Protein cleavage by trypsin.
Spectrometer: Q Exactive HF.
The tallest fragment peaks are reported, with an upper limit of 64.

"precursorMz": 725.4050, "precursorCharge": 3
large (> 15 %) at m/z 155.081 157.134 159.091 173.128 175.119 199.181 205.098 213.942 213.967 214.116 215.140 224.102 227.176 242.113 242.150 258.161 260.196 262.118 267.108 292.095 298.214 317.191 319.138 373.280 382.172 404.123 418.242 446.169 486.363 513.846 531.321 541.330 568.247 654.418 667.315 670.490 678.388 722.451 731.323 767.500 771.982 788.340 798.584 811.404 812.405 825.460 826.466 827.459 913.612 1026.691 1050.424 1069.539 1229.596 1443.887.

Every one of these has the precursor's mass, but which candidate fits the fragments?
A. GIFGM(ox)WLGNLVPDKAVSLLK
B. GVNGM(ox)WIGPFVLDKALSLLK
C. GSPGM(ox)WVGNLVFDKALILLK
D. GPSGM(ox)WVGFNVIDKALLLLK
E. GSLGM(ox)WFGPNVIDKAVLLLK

D

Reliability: 99%
Fragment matches: 155.081: b2 | 913.612: y8 | 260.196: y2 | 1026.691: y9 | 159.091: immonium W | 319.138: internal-GFN | 731.323: b7 | 1443.887: y13 | 670.490: y6 | 486.363: y4 | 722.451: y13^2 | 373.280: y3 | 382.172: b5-64 | 788.340: b8 | 771.982: y14^2 | 798.584: y7 | 568.247: b6-64 | 298.214: internal-ALL | 292.095: internal-SGM(ox) | 262.118: internal-FN | 227.176: internal-LL | 242.113: b3 | 446.169: b5 | 667.315: b7-64 | 205.098: internal-GF | 224.102: b3-18 | 513.846: y9^2 | 199.181: internal-LL-28 | 214.116: a3